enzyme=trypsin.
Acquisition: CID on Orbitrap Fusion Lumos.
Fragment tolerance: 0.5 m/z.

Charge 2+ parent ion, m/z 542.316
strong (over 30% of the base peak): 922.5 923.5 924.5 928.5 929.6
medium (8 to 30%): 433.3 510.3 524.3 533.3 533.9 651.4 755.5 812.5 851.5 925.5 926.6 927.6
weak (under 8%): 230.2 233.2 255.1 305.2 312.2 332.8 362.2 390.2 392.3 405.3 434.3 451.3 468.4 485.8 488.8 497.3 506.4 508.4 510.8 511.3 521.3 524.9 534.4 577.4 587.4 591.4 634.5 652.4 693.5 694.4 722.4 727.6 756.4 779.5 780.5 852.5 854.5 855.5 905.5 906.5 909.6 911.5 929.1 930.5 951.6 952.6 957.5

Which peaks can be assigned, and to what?
y5	497.3
y7 +PG	651.4
y8 +A	722.4
b1 +(tmtpro)-G	362.2
b2 +A	433.3
b4 +PG	587.4
b6 +PA	755.5
b7 +G	812.5
b8 +P	909.6
y3-NH3	312.2
y7-NH3	634.5
a2	405.3
precursor-H2O++	533.3
b2 13C	434.3
y7 13C	652.4
b6 13C	756.4

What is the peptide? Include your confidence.
(tmtpro)-GAPGPAGPR
Confidence: 98%
Other candidates: none

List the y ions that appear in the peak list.
y5, y7 and y8.

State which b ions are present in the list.
b1, b2, b4, b6, b7 and b8.

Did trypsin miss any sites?
No, none.